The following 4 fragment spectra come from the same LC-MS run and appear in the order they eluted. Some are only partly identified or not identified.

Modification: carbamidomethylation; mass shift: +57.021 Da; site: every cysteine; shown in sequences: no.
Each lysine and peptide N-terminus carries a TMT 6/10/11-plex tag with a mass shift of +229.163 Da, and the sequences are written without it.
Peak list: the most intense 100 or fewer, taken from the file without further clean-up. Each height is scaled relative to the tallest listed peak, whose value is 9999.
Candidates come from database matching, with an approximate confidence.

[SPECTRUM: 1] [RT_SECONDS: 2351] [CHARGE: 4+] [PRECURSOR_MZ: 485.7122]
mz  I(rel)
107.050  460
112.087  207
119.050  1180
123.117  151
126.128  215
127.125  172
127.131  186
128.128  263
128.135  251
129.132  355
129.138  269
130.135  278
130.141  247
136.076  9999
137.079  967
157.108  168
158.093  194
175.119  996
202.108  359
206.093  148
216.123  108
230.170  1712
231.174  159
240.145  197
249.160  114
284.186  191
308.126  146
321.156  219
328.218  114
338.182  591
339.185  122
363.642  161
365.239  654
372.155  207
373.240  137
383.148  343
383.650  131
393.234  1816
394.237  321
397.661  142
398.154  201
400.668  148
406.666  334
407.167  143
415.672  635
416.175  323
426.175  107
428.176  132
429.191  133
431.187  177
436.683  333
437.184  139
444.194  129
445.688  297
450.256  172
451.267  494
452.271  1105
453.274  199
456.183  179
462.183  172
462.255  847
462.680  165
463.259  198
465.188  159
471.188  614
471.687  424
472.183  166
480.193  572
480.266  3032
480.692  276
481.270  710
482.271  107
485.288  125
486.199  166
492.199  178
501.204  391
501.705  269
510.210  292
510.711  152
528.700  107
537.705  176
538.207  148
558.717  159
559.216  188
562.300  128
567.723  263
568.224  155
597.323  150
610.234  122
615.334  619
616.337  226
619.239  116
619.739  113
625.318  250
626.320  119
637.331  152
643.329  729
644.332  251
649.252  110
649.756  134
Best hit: YSYYDESQGEIYR, carrying a calcium ion in place of two protons (+37.947 Da) at an undetermined site
Confidence: good
Matched peaks:
| m/z | ion |
|---|---|
| 112.087 | immonium R-NH3 |
| 126.128 | reporter |
| 127.125 | reporter |
| 127.131 | reporter |
| 128.128 | reporter |
| 128.135 | reporter |
| 129.132 | reporter |
| 129.138 | reporter |
| 130.135 | reporter |
| 130.141 | reporter |
| 136.076 | immonium Y |
| 137.079 | immonium Y iso1 |
| 157.108 | y(1)-H2O |
| 158.093 | y(1)-NH3 |
| 175.119 | y(1) |
| 230.170 | whole tag |
| 231.174 | whole tag iso1 |
| 321.156 | y(2)-NH3 |
| 338.182 | y(2) |
| 339.185 | y(2) iso1 |
| 365.239 | a(1) |
| 393.234 | b(1) |
| 394.237 | b(1) iso1 |
| 436.683 | y(7)-H2O 2+ |
| 437.184 | y(7)-H2O 2+ iso1 |
| 445.688 | y(7) 2+ |
| 451.267 | y(3) |
| 452.271 | a(2) |
| 453.274 | a(2) iso1 |
| 462.255 | b(2)-H2O |
| 463.259 | b(2)-H2O iso1 |
| 480.266 | b(2) |
| 481.270 | b(2) iso1 |
| 482.271 | b(2) iso2 |
| 501.204 | y(8)-H2O 2+ |
| 501.705 | y(8)-H2O 2+ iso1 |
| 510.210 | y(8) 2+ |
| 510.711 | y(8) 2+ iso1 |
| 558.717 | y(9)-H2O 2+ |
| 559.216 | y(9)-H2O 2+ iso1 |
| 567.723 | y(9) 2+ |
| 568.224 | y(9) 2+ iso1 |
| 615.334 | a(3) |
| 616.337 | a(3) iso1 |
| 625.318 | b(3)-H2O |
| 626.320 | b(3)-H2O iso1 |
| 643.329 | b(3) |
| 644.332 | b(3) iso1 |
| 649.252 | y(10) 2+ |
| 649.756 | y(10) 2+ iso1 |

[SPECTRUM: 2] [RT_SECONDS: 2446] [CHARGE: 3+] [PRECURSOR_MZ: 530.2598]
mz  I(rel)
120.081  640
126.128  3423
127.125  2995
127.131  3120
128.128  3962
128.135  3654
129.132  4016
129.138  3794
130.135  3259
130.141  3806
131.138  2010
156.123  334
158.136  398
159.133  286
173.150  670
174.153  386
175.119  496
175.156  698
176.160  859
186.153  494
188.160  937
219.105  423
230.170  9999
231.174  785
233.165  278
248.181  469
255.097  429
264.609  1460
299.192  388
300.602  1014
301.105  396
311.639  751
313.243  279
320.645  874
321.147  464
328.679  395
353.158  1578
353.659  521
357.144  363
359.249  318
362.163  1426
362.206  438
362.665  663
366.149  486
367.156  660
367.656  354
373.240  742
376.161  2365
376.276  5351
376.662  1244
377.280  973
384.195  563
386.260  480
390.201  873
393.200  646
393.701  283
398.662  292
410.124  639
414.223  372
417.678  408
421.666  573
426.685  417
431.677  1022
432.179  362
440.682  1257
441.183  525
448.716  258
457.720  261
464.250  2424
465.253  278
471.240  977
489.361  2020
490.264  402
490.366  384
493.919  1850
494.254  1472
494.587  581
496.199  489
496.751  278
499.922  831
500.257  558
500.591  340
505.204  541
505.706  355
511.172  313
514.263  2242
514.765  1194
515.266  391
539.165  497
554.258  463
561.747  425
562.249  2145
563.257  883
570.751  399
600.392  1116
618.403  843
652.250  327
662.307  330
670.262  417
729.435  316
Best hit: CGDLEEELK and a calcium ion in place of two protons (+37.947 Da), position not fixed by the fragments
Confidence: good
Matched peaks:
| m/z | ion |
|---|---|
| 126.128 | reporter |
| 127.125 | reporter |
| 127.131 | reporter |
| 128.128 | reporter |
| 128.135 | reporter |
| 129.132 | reporter |
| 129.138 | reporter |
| 130.135 | reporter |
| 130.141 | reporter |
| 131.138 | reporter |
| 230.170 | whole tag |
| 231.174 | whole tag iso1 |
| 359.249 | y(1)-NH3 |
| 362.206 | a(1) |
| 376.276 | y(1) |
| 377.280 | y(1) iso1 |
| 384.195 | y(4)-H2O 2+ |
| 390.201 | b(1) |
| 393.200 | y(4) 2+ |
| 393.701 | y(4) 2+ iso1 |
| 410.124 | int. LEE(+37.95) |
| 448.716 | y(5)-H2O 2+ |
| 457.720 | y(5) 2+ |
| 489.361 | y(2) |
| 490.366 | y(2) iso1 |
| 514.263 | y(6) 2+ |
| 514.765 | y(6) 2+ iso1 |
| 515.266 | y(6) 2+ iso2 |
| 539.165 | int. LEE(+37.95)E |
| 562.249 | b(3) |
| 563.257 | b(3) iso1 |
| 600.392 | y(3)-H2O |
| 618.403 | y(3) |

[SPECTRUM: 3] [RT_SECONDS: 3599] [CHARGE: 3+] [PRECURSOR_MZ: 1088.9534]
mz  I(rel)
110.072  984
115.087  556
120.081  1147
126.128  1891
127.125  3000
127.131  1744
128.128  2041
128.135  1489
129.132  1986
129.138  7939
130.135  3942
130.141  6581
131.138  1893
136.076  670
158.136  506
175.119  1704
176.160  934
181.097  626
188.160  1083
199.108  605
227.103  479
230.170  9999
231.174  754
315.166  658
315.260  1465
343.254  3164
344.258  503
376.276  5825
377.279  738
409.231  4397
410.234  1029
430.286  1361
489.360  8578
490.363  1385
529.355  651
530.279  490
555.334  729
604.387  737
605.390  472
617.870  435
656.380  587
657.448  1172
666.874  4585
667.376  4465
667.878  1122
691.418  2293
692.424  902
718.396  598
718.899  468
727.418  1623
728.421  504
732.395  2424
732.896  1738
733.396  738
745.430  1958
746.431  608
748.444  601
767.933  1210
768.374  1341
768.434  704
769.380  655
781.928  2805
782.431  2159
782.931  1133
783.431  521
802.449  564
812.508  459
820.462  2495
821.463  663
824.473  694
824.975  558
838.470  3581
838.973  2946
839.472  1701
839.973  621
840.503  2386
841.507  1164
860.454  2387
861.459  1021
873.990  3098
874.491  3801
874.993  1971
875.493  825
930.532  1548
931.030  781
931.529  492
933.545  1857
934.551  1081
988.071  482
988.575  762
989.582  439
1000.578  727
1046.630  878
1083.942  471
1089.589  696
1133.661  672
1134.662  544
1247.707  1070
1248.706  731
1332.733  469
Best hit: LSVTDDKDMVLALRN(+0.98)SLIESDLK at M+1
Confidence: fair
Next best: LSVTDDKDMVLALRNSLIESDLK at M+2 (speculative)
Deamidation and a 13C precursor both add about 1 Da.
Matched peaks for the first candidate:
| m/z | ion |
|---|---|
| 126.128 | reporter |
| 127.125 | reporter |
| 127.131 | reporter |
| 128.128 | reporter |
| 128.135 | reporter |
| 129.132 | reporter |
| 129.138 | reporter |
| 130.135 | reporter |
| 130.141 | reporter |
| 131.138 | reporter |
| 230.170 | whole tag |
| 231.174 | whole tag iso1 |
| 315.260 | a(1) |
| 343.254 | b(1) |
| 344.258 | b(1) iso1 |
| 376.276 | y(1) |
| 377.279 | y(1) iso1 |
| 430.286 | b(2) |
| 489.360 | y(2) |
| 490.363 | y(2) iso1 |
| 529.355 | b(3) |
| 604.387 | y(3) |
| 605.390 | y(3) iso1 |
| 666.874 | b(8) 2+ |
| 667.376 | b(8) 2+ iso1 |
| 667.878 | b(8) 2+ iso2 |
| 691.418 | y(4) |
| 692.424 | y(4) iso1 |
| 727.418 | b(5)-H2O |
| 728.421 | b(5)-H2O iso1 |
| 732.395 | b(9) 2+ |
| 732.896 | b(9) 2+ iso1 |
| 733.396 | b(9) 2+ iso2 |
| 745.430 | b(5) |
| 746.431 | b(5) iso1 |
| 781.928 | b(10) 2+ |
| 782.431 | b(10) 2+ iso1 |
| 782.931 | b(10) 2+ iso2 |
| 783.431 | b(10) 2+ iso3 |
| 802.449 | y(5)-H2O |
| 820.462 | y(5) |
| 821.463 | y(5) iso1 |
| 838.470 | b(11) 2+ |
| 838.973 | b(11) 2+ iso1 |
| 839.472 | b(11) 2+ iso2 |
| 839.973 | b(11) 2+ iso3 |
| 860.454 | b(6) |
| 861.459 | b(6) iso1 |
| 873.990 | b(12) 2+ |
| 874.491 | b(12) 2+ iso1 |
| 874.993 | b(12) 2+ iso2 |
| 875.493 | b(12) 2+ iso3 |
| 930.532 | b(13) 2+ |
| 931.030 | b(13) 2+ iso1 |
| 931.529 | b(13) 2+ iso2 |
| 933.545 | y(6) |
| 934.551 | y(6) iso1 |
| 1046.630 | y(7) |
| 1133.661 | y(8) |
| 1134.662 | y(8) iso1 |
| 1332.733 | b(8) |

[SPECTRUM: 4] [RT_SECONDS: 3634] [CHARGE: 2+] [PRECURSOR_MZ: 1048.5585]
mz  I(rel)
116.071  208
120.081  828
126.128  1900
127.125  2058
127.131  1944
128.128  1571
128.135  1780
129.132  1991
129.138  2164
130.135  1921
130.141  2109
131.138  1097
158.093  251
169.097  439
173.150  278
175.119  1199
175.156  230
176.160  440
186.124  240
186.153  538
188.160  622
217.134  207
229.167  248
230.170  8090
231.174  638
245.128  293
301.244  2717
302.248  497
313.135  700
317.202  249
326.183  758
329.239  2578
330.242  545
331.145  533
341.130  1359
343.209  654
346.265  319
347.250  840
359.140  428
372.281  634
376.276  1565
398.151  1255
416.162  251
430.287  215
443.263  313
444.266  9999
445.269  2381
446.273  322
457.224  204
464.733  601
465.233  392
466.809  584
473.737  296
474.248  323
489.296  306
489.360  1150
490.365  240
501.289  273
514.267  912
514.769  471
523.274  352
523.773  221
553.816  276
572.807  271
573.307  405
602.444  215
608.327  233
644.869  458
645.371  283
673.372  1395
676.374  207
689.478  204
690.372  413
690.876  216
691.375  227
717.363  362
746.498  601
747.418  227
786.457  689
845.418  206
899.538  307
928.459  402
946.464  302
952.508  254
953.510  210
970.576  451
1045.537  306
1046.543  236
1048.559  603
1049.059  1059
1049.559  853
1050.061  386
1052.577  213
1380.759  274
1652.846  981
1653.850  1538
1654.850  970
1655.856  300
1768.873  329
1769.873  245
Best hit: VN(+0.98)GSEQTVVAFFIMPAR
Confidence: firm
Chemical formula: C92[13C]4H151N22[15N]O27S
Explained intensity: 71%
Residues whose order the peaks leave open: S4-E5, A10-I13, P15-A16
Matched peaks:
| m/z | ion |
|---|---|
| 120.081 | immonium F |
| 126.128 | reporter |
| 127.125 | reporter |
| 127.131 | reporter |
| 128.128 | reporter |
| 128.135 | reporter |
| 129.132 | reporter |
| 129.138 | reporter |
| 130.135 | reporter |
| 130.141 | reporter |
| 131.138 | reporter |
| 158.093 | y(1)-NH3 |
| 169.097 | int. PA |
| 175.119 | y(1) |
| 230.170 | whole tag |
| 231.174 | whole tag iso1 |
| 301.244 | a(1) |
| 302.248 | a(1) iso1 |
| 326.183 | y(3)-NH3 |
| 329.239 | b(1) |
| 330.242 | b(1) iso1 |
| 343.209 | y(3) |
| 444.266 | b(2) |
| 445.269 | b(2) iso1 |
| 446.273 | b(2) iso2 |
| 457.224 | y(4)-NH3 |
| 474.248 | y(4) |
| 501.289 | b(3) |
| 690.372 | y(12) 2+ |
| 690.876 | y(12) 2+ iso1 |
| 691.375 | y(12) 2+ iso2 |
| 717.363 | b(5) |
| 845.418 | b(6) |
| 928.459 | b(7)-H2O |
| 946.464 | b(7) |
| 952.508 | y(8) |
| 953.510 | y(8) iso1 |
| 1045.537 | b(8) |
| 1046.543 | b(8) iso1 |
| 1048.559 | prec 2+ |
| 1049.059 | prec 2+ iso1 |
| 1049.559 | prec 2+ iso2 |
| 1050.061 | prec 2+ iso3 |
| 1652.846 | y(15) |
| 1653.850 | y(15) iso1 |
| 1654.850 | y(15) iso2 |
| 1655.856 | y(15) iso3 |

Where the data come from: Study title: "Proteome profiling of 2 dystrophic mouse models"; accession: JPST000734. Sample source (organism): Mus musculus. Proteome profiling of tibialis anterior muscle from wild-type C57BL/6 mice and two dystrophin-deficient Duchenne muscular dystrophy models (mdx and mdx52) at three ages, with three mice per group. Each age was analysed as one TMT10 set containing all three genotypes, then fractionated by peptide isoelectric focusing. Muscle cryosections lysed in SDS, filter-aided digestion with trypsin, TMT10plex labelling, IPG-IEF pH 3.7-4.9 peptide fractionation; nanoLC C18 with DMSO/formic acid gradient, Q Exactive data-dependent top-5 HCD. Recorded for this sample: strain: C57BL/6 background; material: tibialis anterior muscle; health: mixed: healthy and Duchenne muscular dystrophy models; multiplexed genotypes: wild type, mdx, mdx52 (3 mice each); fraction: IEF fraction 21. Digest: trypsin. Fragmentation was carried out by HCD, with Q Exactive as the instrument.